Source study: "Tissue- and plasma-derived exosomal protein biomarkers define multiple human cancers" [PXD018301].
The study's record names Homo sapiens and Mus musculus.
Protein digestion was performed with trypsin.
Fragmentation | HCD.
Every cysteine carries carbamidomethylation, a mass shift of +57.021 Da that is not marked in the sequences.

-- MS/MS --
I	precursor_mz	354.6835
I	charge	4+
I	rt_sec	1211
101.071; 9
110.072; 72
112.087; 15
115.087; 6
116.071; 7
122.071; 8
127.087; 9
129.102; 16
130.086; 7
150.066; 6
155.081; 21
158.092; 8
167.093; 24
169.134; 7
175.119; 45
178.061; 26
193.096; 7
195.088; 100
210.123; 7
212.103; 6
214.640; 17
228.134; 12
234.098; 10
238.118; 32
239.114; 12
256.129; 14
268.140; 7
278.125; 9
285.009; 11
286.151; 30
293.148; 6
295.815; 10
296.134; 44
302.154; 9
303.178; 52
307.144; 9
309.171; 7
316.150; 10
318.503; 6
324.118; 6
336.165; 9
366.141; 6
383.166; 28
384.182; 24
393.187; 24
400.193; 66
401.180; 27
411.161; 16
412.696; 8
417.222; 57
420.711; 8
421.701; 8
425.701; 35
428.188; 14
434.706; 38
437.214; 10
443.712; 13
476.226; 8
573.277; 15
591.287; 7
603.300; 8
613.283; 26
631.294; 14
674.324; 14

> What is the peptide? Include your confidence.
GHTPTHPGTLNQR (firm, 99%)

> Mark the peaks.
195.088 [b2], 110.072 [immonium H], 400.193 [y3-NH3], 417.222 [y3], 303.178 [y2], 175.119 [y1], 296.134 [b3], 434.706 [b9-H2O²⁺], 238.118 [int PGT-H2O], 286.151 [y2-NH3], 613.283 [b6-H2O], 167.093 [a2], 384.182 [b8-H2O²⁺], 393.187 [b4], 155.081 [int PG], 112.087 [immonium R-NH3], 256.129 [int PGT], 631.294 [b6], 443.712 [b9²⁺], 239.114 [int HT], 228.134 [int LN], 316.150 [b6²⁺], 437.214 [int HTPT], 307.144 [b6-H2O²⁺], 127.087 [int PG-CO], 101.071 [immonium Q], 336.165 [int HTP], 278.125 [b3-H2O], 158.092 [y1-NH3], 603.300 [a6], 476.226 [b5-H2O], 591.287 [int PTHPGT], 268.140 [a3]